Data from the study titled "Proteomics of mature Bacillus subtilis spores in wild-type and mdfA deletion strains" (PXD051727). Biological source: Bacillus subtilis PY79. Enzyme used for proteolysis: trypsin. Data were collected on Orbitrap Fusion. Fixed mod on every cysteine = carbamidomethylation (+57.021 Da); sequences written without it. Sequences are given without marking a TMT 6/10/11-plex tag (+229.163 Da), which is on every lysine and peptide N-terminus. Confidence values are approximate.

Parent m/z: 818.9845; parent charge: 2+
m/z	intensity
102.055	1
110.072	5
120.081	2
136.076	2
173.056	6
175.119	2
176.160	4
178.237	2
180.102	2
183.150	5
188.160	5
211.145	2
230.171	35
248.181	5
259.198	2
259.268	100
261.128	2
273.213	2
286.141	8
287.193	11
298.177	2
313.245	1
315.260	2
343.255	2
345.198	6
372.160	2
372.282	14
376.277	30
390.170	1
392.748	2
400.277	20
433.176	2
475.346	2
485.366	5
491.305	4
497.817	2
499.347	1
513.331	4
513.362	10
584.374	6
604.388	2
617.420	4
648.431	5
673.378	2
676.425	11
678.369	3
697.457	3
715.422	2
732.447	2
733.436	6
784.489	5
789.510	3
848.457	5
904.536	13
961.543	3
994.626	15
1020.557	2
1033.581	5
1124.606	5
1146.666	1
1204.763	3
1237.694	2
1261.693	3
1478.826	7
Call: GIIYIDEIDK
Estimated probability: 0.99
Modifications: only the fixed ones | Calculated monoisotopic mass: 1635.9489 Da | Bonds covered: 9 of 9 | Source protein: ATP-dependent Clp protease ATP-binding subunit ClpX (clpX, P50866) | Position in protein: 176-185
Peaks accounted for:
102.055	Imm-E
136.076	Imm-Y
230.171	tag ion
259.198	a1
287.193	b1
372.282	a2
376.277	y1
400.277	b2
485.366	a3
491.305	y2
513.362	b3
604.388	y3
648.431	a4
676.425	b4
715.422	y4-H2O
733.436	y4
789.510	b5
848.457	y5
904.536	b6
961.543	y6
1033.581	b7
1124.606	y7
1146.666	b8
1237.694	y8
1261.693	b9